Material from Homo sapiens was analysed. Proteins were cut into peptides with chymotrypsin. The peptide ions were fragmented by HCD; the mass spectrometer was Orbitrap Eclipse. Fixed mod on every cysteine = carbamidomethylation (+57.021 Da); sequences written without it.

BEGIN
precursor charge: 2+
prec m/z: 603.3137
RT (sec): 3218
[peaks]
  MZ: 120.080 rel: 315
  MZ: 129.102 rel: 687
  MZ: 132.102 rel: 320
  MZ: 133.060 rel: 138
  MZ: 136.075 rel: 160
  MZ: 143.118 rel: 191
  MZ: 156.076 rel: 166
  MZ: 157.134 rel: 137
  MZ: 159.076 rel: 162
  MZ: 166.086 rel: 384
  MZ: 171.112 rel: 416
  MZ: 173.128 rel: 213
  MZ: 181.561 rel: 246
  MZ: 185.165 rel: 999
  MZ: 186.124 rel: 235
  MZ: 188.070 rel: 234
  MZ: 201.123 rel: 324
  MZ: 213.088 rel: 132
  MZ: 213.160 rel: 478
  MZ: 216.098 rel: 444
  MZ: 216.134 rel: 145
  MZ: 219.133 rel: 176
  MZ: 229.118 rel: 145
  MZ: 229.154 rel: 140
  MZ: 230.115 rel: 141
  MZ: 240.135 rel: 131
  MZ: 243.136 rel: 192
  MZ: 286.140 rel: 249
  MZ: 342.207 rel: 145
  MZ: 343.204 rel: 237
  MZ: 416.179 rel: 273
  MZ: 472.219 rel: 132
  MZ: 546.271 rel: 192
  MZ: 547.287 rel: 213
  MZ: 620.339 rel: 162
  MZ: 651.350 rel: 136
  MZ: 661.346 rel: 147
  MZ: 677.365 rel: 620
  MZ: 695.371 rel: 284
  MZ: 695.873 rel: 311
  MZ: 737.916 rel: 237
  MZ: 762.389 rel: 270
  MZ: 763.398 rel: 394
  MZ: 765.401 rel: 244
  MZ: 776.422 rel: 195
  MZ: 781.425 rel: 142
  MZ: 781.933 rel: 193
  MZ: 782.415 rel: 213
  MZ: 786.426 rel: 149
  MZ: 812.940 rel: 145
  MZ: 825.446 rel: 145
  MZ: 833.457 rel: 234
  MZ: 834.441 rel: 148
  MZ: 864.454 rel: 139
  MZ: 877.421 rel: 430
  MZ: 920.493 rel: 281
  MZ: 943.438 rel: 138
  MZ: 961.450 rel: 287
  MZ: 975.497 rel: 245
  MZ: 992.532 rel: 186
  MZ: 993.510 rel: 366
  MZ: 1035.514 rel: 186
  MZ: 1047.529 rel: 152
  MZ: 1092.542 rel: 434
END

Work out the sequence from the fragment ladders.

With a charge of 2+, the precursor at m/z 603.3137 amounts to 1204.613 Da as a neutral molecule.

With water plus a proton (19.018) as the starting point, the y ladder from the C-terminus reads:
y1 132.102: +113.084 = L/I
y? 620.339: +488.237 = an open gap
y? 677.365: +57.026 = G
y? 776.422: +99.057 = V
y? 833.457: +57.035 = G
y? 920.493: +87.036 = S
y? 1035.514: +115.021 = D
y? 1092.542: +57.028 = G
What is left from the last y ion to MH+: 113.08 = L/I

b series | from N-terminus | start H+ (1.007):
b2 171.112: +170.105 = a gap consistent with A + V, or G + L/I
b3 286.140: +115.028 = D
b? 961.450: +675.310 = an open gap
Step from the last b ion to MH+ less water: 226.16 = possibly L/I + L/I

Between the cleavages of b 961.450 and y 620.339, by the precursor mass: 375.16 = an open gap
Between the cleavages of b 961.450 and y 132.102, by the precursor mass: 113.08 = L/I

The steps fix LGDSGVG{375.16}LL, where a mass stands for residues that they leave open. Read L as L or I.

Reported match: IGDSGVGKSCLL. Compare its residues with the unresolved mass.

The gap of 375.16 is KSC[Carbamidomethyl], calculated 375.158.
Calculated mass 1204.612 Da; observed 1204.613 Da.

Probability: 90%
Next best: IGDSGVGKTCVL	5%
Peaks accounted for (best match): 132.102 y1; 620.339 y5; 677.365 y6; 776.422 y7; 833.457 y8; 920.493 y9; 1035.514 y10; 1092.542 y11; 171.112 b2; 286.140 b3; 961.450 b10; 943.438 b10-H2O; 472.219 b10-H2O²⁺; 143.118 a2